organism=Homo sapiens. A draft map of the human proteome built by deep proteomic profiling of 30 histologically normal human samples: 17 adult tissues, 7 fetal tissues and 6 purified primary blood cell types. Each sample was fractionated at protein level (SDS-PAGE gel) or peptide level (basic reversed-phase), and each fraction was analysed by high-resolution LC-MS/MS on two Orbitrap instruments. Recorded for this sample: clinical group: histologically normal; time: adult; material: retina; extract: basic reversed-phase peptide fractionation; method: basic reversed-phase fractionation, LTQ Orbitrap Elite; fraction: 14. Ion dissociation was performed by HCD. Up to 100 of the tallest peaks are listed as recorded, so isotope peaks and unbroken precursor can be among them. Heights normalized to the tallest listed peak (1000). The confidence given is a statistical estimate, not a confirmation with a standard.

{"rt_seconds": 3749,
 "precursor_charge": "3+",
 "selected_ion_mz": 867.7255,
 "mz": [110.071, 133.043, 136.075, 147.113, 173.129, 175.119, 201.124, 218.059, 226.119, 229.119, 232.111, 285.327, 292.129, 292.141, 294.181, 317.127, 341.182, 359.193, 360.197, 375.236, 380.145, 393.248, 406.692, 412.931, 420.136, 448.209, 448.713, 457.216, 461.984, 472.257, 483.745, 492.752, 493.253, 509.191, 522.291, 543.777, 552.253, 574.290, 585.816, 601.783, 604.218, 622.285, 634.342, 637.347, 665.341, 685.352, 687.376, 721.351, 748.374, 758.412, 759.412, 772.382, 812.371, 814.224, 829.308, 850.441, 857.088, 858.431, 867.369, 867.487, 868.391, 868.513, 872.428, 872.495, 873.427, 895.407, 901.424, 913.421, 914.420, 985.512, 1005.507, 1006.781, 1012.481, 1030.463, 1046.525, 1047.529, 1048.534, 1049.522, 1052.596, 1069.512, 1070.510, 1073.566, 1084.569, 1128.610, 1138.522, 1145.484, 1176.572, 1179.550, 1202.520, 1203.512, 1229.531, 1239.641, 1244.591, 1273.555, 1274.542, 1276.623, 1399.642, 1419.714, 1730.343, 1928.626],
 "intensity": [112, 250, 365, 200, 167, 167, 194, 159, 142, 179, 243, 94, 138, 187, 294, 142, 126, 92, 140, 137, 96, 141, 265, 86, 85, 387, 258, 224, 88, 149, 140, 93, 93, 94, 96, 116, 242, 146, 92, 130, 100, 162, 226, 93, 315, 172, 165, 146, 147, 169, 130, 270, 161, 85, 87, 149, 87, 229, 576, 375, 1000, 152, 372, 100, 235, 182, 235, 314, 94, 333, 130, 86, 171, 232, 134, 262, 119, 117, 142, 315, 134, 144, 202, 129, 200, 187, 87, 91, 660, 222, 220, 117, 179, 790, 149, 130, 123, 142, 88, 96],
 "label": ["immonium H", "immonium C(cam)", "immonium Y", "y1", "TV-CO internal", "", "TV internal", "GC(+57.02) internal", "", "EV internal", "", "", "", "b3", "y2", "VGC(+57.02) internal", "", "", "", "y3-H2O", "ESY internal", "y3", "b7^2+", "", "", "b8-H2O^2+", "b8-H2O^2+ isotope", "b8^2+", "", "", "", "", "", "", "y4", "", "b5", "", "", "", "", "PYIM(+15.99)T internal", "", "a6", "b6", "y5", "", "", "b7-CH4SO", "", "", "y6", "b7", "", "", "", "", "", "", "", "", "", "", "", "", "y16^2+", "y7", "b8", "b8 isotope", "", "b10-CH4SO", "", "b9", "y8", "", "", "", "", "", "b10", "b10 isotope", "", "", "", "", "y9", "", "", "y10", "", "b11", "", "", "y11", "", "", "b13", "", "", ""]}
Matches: {"PGHPYIM(+15.99)TVGC(+57.02)VAGDEESYEVFK": "very high"}
Modified residues: oxidation on M7 and carbamidomethylation on C11
Calculated monoisotopic mass: 2600.1563 Da
Precursor error: -0.6 ppm
Measured neutral mass: 2600.155 Da
Order not shown by the fragments: P1-H3, P4-Y5